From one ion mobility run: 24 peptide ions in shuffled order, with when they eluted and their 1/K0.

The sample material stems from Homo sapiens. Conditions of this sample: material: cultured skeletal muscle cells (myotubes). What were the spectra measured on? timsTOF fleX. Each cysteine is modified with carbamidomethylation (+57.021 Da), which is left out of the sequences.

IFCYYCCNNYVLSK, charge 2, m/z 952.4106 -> 1/K0 1.021, RT 30.4 min
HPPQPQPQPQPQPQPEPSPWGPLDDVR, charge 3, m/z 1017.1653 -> 1/K0 0.928, RT 30.1 min
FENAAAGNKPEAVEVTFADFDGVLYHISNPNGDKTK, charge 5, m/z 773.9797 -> 1/K0 0.934, RT 46.9 min
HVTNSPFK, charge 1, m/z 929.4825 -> 1/K0 1.260, RT 8.0 min
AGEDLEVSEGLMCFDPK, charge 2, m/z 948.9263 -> 1/K0 1.022, RT 39.4 min
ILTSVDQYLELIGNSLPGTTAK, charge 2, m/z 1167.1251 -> 1/K0 1.168, RT 57.4 min
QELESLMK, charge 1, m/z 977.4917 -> 1/K0 1.271, RT 23.5 min
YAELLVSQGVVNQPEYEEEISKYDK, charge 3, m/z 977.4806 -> 1/K0 1.054, RT 36.2 min
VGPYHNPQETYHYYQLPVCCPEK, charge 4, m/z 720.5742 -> 1/K0 0.878, RT 25.2 min
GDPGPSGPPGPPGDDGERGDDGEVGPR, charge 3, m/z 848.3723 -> 1/K0 0.923, RT 16.2 min
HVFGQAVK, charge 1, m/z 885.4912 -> 1/K0 1.253, RT 8.3 min
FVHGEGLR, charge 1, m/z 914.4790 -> 1/K0 1.266, RT 8.8 min
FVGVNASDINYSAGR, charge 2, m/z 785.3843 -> 1/K0 0.935, RT 26.0 min
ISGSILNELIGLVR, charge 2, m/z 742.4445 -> 1/K0 0.910, RT 58.8 min
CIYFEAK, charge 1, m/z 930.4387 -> 1/K0 1.259, RT 17.8 min
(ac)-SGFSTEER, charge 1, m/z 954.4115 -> 1/K0 1.268, RT 14.4 min
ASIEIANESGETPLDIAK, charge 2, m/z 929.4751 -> 1/K0 1.022, RT 33.0 min
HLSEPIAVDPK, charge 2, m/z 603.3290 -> 1/K0 0.858, RT 16.0 min
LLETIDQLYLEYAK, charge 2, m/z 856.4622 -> 1/K0 0.975, RT 49.6 min
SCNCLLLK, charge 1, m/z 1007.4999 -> 1/K0 1.271, RT 18.1 min
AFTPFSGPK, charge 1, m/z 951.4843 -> 1/K0 1.268, RT 22.0 min
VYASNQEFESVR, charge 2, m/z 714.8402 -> 1/K0 0.905, RT 17.3 min
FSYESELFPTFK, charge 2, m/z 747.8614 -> 1/K0 0.925, RT 42.0 min
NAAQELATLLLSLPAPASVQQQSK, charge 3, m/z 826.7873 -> 1/K0 0.876, RT 60.4 min